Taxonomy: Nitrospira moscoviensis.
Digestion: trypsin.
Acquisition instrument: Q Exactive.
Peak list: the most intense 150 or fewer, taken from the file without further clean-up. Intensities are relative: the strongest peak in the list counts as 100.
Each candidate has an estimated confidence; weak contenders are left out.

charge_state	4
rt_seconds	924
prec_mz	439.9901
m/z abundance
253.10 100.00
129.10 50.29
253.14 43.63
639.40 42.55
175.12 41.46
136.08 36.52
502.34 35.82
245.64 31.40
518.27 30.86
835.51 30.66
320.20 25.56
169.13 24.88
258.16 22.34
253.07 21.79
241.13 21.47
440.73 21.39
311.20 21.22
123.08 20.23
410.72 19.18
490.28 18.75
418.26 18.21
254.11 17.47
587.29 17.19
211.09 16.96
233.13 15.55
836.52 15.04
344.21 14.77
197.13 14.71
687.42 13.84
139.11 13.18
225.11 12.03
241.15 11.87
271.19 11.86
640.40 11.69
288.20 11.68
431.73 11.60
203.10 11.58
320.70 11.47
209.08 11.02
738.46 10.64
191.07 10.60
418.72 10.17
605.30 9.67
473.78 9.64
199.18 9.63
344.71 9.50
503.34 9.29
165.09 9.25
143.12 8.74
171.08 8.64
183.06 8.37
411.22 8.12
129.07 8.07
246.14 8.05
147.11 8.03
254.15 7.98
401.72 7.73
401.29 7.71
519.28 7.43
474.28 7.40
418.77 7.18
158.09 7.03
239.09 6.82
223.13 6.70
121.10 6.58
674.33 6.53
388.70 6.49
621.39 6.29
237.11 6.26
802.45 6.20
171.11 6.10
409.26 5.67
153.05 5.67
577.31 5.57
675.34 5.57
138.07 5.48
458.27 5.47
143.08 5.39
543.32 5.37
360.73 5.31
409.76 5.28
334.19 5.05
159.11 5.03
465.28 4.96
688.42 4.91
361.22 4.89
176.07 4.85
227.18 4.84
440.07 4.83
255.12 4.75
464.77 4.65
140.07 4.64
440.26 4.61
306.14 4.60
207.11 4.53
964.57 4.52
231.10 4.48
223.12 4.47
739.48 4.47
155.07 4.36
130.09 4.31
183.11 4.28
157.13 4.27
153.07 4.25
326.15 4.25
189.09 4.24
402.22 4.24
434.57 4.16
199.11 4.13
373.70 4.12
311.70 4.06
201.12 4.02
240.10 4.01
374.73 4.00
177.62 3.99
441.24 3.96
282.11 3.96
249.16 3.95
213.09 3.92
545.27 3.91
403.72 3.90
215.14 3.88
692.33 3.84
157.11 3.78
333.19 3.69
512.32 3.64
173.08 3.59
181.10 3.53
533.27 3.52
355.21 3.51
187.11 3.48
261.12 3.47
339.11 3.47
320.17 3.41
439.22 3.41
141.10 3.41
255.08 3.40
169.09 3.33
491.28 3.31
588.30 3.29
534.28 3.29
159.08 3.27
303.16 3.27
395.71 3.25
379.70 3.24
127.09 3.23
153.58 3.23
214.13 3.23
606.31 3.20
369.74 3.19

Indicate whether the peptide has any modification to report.
No modifications to list.

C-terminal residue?
Arginine, R.

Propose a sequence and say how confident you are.
1. TRPYSSTEPVHTLIR (99%)

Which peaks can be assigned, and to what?
136.08 is Imm-Y, 157.11 is y1-H2O, 158.09 is y1-NH3, 175.12 is y1, 241.13 is b2-NH3, 258.16 is b2, 288.20 is y2, 303.16 is b5(2+), 311.20 is y5-H2O(2+), 311.70 is y5-H2O(2+) M+1, 320.20 is y5(2+), 320.70 is y5(2+) M+1, 334.19 is int. PVH, 355.21 is b3, 360.73 is y6-H2O(2+), 361.22 is y6-NH3(2+), 369.74 is y6(2+), 401.29 is y3, 409.26 is y7-H2O(2+), 409.76 is y7-H2O(2+) M+1, 418.26 is y7(2+), 418.77 is y7(2+) M+1, 473.78 is y8-H2O(2+), 490.28 is a4, 491.28 is a4 M+1, 502.34 is y4, 503.34 is y4 M+1, 518.27 is b4, 519.28 is b4 M+1, 577.31 is a5, 587.29 is b5-H2O, 588.30 is b5-H2O M+1, 605.30 is b5, 606.31 is b5 M+1, 621.39 is y5-H2O, 639.40 is y5, 640.40 is y5 M+1, 674.33 is b6-H2O, 692.33 is b6, 738.46 is y6, 835.51 is y7, 836.52 is y7 M+1, 964.57 is y8

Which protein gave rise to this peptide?
Bifunctional NAD(P)H-hydrate repair enzyme (nnr, A0A0K2GIS6), residues 110 to 124.

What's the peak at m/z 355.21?
m/z 355.21 is b3: the first 3 residues (TRP), charge 1+.

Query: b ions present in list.
b2, b3, b4, b5 and b6.

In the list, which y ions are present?
y1, y2, y3, y4, y5, y6, y7 and y8.